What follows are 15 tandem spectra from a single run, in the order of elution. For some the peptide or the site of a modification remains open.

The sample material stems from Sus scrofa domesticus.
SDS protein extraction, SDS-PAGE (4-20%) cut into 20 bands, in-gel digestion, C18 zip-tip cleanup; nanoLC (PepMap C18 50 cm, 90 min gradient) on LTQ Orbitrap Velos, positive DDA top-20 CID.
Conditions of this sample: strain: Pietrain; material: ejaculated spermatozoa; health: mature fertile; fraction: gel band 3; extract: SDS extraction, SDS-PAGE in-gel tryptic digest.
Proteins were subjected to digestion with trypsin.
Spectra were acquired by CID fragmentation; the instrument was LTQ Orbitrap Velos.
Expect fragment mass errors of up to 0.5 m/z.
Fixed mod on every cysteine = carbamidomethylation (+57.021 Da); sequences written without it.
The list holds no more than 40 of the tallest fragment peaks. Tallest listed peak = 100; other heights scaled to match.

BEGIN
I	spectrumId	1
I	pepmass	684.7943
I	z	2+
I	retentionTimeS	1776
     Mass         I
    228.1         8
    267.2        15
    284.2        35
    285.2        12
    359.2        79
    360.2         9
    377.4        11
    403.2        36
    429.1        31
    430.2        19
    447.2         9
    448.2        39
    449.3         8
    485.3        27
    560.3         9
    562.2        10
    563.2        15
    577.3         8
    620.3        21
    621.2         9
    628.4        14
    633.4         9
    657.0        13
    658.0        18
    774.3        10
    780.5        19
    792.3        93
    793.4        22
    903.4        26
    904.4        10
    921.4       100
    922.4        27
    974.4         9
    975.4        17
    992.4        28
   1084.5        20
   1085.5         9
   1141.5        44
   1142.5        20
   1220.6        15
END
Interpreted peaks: y8 at 921.4 | y7 at 792.3 | y2-H2O at 359.2 | y10 at 1141.5 | y3 or b4 at 448.2 | b10 at 992.4 | y8+i at 922.4 | b9-H2O or y8-H2O at 903.4 | y7+i at 793.4 | y5 at 620.3 | y10+i at 1142.5 | y9 at 1084.5 | b10-NH3 at 975.4 | b3-H2O at 267.2 | y4 at 563.2 | y11²⁺ at 628.4 | y10-H2O²⁺ at 562.2 | y7-H2O at 774.3 | y9+i at 1085.5 | b5-NH3 at 560.3 | y5+i at 621.2 | b10-H2O at 974.4 | b2 at 228.1 | b5 at 577.3
What it could be:
* LNGYEDGGDAW(+15.99)R | moderate

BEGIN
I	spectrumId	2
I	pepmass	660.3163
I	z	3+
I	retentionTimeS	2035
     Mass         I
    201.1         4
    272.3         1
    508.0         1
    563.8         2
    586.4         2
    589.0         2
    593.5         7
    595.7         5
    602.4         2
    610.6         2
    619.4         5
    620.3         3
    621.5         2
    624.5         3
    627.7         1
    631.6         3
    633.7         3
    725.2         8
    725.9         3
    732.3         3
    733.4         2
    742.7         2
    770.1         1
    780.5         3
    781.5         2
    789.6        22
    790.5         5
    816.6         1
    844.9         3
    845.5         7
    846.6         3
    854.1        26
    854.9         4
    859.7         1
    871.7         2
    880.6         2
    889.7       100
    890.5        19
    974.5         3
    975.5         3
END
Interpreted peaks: y16²⁺ at 889.7 | y15²⁺ at 854.1 | y14²⁺ at 789.6 | y13²⁺ at 725.2 | b2 at 201.1 | y15-H2O²⁺ at 844.9
What it could be:
* SLAEEEGTFGDKTDTHLK as its M+1 isotope | high
Elemental formula: C84H132N22O33
Theoretical neutral mass: 1976.9327 Da
Cleavages seen: 4 of 17
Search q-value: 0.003
Order not shown by the fragments: S1-L2, E6-K18

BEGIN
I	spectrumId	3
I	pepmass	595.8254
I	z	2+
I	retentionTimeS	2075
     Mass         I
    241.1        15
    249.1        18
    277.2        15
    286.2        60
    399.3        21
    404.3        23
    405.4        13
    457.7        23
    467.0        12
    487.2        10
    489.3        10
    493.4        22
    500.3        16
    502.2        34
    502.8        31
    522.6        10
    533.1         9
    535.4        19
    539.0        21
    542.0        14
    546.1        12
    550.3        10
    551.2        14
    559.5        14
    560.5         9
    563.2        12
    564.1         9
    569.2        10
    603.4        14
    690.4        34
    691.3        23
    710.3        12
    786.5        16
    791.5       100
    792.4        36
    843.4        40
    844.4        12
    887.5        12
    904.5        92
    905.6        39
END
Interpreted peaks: y8 at 791.5 | y9 at 904.5 | b3 at 286.2 | y9+i at 905.6 | y8+i at 792.4 | y7 at 690.4 | y10²⁺ at 502.2 | b4 at 399.3 | b5 at 500.3 | y6 at 603.4 | y9-NH3 at 887.5 | y5 at 489.3
What it could be:
* DAVITSNGTLAK as its M+1 isotope | very high
Elemental formula: C50H88N14O19
Theoretical neutral mass: 1188.6350 Da
Cleavages seen: 6 of 11
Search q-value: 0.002
Order not shown by the fragments: D1-A2, G8-K12

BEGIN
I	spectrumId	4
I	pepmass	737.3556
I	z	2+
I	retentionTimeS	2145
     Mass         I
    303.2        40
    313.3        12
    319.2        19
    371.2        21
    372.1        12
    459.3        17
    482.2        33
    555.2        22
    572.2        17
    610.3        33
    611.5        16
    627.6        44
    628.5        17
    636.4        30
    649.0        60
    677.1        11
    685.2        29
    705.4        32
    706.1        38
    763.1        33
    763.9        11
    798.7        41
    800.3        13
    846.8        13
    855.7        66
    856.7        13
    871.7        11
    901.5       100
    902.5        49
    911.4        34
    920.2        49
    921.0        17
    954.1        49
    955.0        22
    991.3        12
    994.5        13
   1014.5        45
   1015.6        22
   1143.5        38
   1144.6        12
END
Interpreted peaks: y7 at 901.5 | y7+i at 902.5 | y8 at 1014.5 | y9 at 1143.5 | y5 at 610.3 | y4 at 482.2 | y10²⁺ at 636.4 | b5-NH3 at 555.2 | y8+i at 1015.6 | y3 at 319.2 | b5 at 572.2 | b4 at 459.3 | y5+i at 611.5 | b8 at 991.3 | y9+i at 1144.6
What it could be:
* SNQELYQQYTAK as its M+1 isotope | very high
Elemental formula: C64H97N17O23
Theoretical neutral mass: 1471.6943 Da
Cleavages seen: 7 of 11
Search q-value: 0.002
Order not shown by the fragments: S1-N2, Y6-Q7, T10-K12

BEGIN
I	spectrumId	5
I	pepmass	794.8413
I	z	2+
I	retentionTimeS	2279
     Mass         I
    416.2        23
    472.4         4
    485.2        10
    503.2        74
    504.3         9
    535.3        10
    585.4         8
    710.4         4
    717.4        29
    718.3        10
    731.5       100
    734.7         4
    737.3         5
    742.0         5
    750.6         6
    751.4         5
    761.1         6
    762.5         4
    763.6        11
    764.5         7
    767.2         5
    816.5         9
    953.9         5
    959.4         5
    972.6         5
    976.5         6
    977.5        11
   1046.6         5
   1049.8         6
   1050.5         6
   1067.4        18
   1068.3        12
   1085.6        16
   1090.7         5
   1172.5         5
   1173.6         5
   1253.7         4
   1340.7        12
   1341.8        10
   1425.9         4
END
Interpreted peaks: y5 at 503.2 | y7 at 717.4 | y4 at 416.2 | b9-H2O at 1067.4 | b9 at 1085.6 | b9-H2O+i at 1068.3 | y12 at 1340.7 | y7+i at 718.3 | y12+i at 1341.8 | y5-H2O at 485.2 | y5+i at 504.3 | y8 at 816.5 | y9 at 976.5 | y9-NH3 at 959.4 | b10 at 1172.5 | y10 at 1090.7 | b10+i at 1173.6 | y13-H2O²⁺ at 742.0 | b8 at 972.6 | y11 at 1253.7
What it could be:
* SCSYNCVTISPDGK as its M+1 isotope | very high
Elemental formula: C64H102N18O25S2
Theoretical neutral mass: 1586.6705 Da
Cleavages seen: 9 of 13
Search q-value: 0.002
Order not shown by the fragments: S1-C2, P11-K14

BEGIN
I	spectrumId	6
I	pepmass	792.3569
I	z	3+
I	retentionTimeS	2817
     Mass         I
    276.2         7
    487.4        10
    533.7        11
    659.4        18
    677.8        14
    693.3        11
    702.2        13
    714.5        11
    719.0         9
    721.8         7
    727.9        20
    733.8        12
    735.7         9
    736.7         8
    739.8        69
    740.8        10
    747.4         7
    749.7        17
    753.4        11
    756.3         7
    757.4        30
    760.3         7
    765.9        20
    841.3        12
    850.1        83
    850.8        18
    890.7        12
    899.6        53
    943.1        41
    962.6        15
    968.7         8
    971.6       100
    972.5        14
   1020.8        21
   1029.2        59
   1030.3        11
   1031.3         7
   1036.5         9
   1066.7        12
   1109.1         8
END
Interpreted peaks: y17²⁺ at 971.6 | y14²⁺ at 850.1 | y19³⁺ at 739.8 | y15²⁺ at 899.6 | y16²⁺ at 943.1 | b7-NH3 at 659.4 | y17-H2O²⁺ at 962.6 | y9 at 1066.7 | y6 at 714.5 | b14-H2O²⁺ at 753.4 | y4 at 487.4
What it could be:
* GTCNGSVDCEDITNHNILQAR as its M+1 isotope | low
* GTCN(+0.98)GSVDCEDITNHNILQAR | very low
Source protein: Zona pellucida binding protein 2 (ZPBP2, A0A8D0WSY1)
Location: 217-237

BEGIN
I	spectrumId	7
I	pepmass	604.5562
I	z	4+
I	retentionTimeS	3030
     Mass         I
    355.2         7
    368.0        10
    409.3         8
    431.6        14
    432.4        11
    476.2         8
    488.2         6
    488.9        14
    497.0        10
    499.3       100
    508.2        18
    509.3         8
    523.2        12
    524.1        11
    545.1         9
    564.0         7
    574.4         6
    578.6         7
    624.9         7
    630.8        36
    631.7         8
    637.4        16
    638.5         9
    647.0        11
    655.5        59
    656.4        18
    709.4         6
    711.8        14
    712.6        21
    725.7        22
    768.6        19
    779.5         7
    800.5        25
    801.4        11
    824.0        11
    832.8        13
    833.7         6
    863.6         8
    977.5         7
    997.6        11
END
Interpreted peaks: -
What it could be: none found

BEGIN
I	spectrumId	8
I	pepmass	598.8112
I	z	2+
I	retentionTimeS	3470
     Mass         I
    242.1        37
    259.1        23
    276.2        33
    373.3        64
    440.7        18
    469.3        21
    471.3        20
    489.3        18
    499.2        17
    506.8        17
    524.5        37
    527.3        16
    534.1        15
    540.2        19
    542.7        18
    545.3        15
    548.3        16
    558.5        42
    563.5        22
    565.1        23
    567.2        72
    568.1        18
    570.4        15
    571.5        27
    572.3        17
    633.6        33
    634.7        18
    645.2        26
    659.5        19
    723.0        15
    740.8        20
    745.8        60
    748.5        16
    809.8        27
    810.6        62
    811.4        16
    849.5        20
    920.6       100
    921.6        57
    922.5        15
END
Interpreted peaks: y8 at 920.6 | y3 at 373.3 | y8+i at 921.6 | y5 at 633.6 | b2 at 276.2 | b2-NH3 at 259.1 | y7 at 849.5 | y6 at 748.5 | b5-H2O at 545.3
What it could be:
* FQATDFITPR as its M+1 isotope | very high
Elemental formula: C55H82N14O16
Theoretical neutral mass: 1194.6033 Da
Cleavages seen: 5 of 9
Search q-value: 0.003
Order not shown by the fragments: F1-Q2, F6-I7, T8-R10

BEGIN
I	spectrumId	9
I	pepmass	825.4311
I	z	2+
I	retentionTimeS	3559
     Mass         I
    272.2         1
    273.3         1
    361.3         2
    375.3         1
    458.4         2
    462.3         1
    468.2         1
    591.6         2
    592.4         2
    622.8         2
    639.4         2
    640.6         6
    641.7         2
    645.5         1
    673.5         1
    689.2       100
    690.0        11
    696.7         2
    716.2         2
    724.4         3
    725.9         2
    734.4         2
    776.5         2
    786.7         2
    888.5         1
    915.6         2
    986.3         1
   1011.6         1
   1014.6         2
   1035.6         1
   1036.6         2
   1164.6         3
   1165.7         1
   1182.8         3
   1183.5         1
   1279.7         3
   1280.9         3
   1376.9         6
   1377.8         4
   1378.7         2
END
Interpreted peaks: y13²⁺ at 689.2 | y12²⁺ at 640.6 | y13 at 1376.9 | y12 at 1279.7 | y11 at 1182.8 | y11-H2O at 1164.6 | y14²⁺ at 724.4 | y12+i at 1280.9 | y9 at 1014.6 | b9 at 734.4 | y3 at 458.4 | y2 at 272.2 | y6 at 673.5
What it could be:
* GSGAPPPAVELGSAWPR as its M+1 isotope | very high
Elemental formula: C74H113N21O22
Theoretical neutral mass: 1647.8369 Da
Cleavages seen: 9 of 16
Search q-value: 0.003
Order not shown by the fragments: G1-G3, P7-A8, E10-L11, G12-A14, P16-R17

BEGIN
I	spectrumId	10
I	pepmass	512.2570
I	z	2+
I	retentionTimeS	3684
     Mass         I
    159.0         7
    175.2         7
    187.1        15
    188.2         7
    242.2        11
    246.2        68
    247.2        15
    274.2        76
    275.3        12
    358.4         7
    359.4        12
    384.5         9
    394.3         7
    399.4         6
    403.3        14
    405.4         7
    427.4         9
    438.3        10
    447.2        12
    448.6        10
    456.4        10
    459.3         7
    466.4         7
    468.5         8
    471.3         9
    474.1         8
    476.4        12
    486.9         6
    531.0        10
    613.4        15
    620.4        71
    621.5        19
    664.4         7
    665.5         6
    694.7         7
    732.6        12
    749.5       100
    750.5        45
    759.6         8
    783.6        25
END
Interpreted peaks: y6 at 749.5 | b2 at 274.2 | y5 at 620.4 | a2 or y2 at 246.2 | y6+i at 750.5 | y5+i at 621.5 | b3 at 403.3 | y3 at 359.4 | y7²⁺ at 468.5 | y7-H2O²⁺ at 459.3 | y1 at 175.2 | b5 at 664.4
What it could be:
* SWENFLAR as its M+1 isotope | very high
Elemental formula: C47H67N13O13
Theoretical neutral mass: 1021.4981 Da
Cleavages seen: 5 of 7
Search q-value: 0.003
Order not shown by the fragments: N4-F5, L6-A7

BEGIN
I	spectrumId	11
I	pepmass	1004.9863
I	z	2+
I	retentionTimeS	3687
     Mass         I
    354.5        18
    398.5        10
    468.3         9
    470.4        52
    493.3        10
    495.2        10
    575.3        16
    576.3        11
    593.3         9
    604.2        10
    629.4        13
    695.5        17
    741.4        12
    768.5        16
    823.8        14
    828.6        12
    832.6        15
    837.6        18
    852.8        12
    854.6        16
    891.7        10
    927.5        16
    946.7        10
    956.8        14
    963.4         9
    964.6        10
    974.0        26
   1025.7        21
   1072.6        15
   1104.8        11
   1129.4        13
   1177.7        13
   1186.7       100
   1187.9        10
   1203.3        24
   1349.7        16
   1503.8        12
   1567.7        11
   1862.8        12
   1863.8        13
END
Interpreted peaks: y11 at 1186.7 | y4 at 470.4 | y12 at 1349.7 | y7 at 832.6 | b10 at 1177.7 | y10 at 1129.4 | b16+i at 1863.8 | b16 at 1862.8 | y13 at 1567.7
What it could be:
* AIEQW(+31.99)YGEPACTTPILK | low

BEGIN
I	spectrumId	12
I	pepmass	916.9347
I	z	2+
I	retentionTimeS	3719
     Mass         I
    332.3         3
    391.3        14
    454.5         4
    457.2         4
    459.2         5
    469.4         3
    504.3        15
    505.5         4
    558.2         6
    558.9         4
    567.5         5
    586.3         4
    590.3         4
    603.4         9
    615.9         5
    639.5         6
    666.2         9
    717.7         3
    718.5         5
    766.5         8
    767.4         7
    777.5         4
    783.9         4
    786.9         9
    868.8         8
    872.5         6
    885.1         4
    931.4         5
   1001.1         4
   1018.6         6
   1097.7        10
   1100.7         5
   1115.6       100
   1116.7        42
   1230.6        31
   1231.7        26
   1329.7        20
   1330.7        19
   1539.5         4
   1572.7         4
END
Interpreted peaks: y9 at 1115.6 | y9+i at 1116.7 | y10 at 1230.6 | y10+i at 1231.7 | y11 at 1329.7 | y11+i at 1330.7 | b4 at 504.3 | b3 at 391.3 | y9-H2O at 1097.7 | b5 at 603.4 | y6-H2O at 766.5 | y8 at 1018.6 | y9²⁺ at 558.2 | y5-NH3 at 639.5 | y10²⁺ at 615.9 | y7 at 931.4 | b6 at 718.5 | b5-NH3 at 586.3 | y13-H2O²⁺ at 777.5 | b13-NH3 at 1572.7
What it could be:
* NFELVDPSFQW(+31.99)HGPK | high
Elemental formula: C85H117N21O25
Theoretical neutral mass: 1831.8529 Da
Cleavages seen: 6 of 14
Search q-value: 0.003
Source protein: Zona pellucida-binding protein 1 (ZPBP, Q29108)
Location: 92-106
Order not shown by the fragments: N1-E3, F9-K15

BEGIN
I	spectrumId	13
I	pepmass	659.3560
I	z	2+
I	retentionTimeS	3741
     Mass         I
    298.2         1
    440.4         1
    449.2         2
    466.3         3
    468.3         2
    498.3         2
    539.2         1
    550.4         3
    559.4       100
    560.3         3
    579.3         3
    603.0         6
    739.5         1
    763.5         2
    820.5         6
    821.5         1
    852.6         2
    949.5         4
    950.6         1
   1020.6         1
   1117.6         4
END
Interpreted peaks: y10²⁺ at 559.4 | y11²⁺ at 603.0 | y7 at 820.5 | y10 at 1117.6 | y8 at 949.5 | y3 at 466.3 | y4 at 579.3 | y10-H2O²⁺ at 550.4 | b5 at 498.3 | b9 at 852.6 | b8 at 739.5 | y7+i at 821.5 | y8+i at 950.6 | b3 at 298.2
What it could be:
* ISPAEGIALW(+31.99)TK | high
Elemental formula: C60H96N14O19
Theoretical neutral mass: 1316.6976 Da
Cleavages seen: 7 of 11
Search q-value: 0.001
Order not shown by the fragments: G6-A8, W10-K12

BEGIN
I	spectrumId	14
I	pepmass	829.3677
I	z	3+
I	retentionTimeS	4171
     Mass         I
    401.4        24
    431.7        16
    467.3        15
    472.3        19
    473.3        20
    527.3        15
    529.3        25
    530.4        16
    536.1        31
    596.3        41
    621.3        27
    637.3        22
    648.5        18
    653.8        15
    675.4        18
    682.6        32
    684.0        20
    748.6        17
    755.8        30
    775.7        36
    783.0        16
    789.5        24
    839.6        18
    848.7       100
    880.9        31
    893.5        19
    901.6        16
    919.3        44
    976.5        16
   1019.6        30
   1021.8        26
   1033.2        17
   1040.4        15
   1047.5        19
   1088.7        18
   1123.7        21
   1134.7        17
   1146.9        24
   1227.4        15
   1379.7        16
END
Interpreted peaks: b8 at 919.3 | y12²⁺ at 596.3 | y14²⁺ at 682.6 | y4 at 536.1 | y15²⁺ at 755.8 | y5 at 637.3 | b10 at 1123.7 | b12²⁺ at 648.5 | y11 at 1134.7 | y13²⁺ at 653.8 | b21-H2O²⁺ at 1040.4
What it could be:
* TN(+0.98)HSAFLFGFGDGGGGPTQTM(+15.99)VDR | low

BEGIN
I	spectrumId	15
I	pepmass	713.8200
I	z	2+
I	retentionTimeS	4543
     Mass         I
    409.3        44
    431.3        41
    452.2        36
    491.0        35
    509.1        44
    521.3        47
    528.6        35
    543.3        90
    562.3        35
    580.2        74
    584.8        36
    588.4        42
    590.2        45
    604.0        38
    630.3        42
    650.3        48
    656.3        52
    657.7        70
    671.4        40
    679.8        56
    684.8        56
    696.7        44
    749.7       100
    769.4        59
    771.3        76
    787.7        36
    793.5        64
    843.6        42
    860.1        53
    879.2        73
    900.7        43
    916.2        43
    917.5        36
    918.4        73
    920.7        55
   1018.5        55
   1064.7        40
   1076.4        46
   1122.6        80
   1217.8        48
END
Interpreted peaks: b10 at 1122.6 | b7 at 771.3 | b8 at 918.4 | y8 at 769.4 | y7 at 656.3 | y6 at 509.1 | y5 at 452.2
What it could be:
* TNHSAFLFGFGDGG | very high
Elemental formula: C65H87N17O20
Theoretical neutral mass: 1425.6313 Da
Cleavages seen: 5 of 13
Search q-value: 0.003
Order not shown by the fragments: T1-F6, G11-G14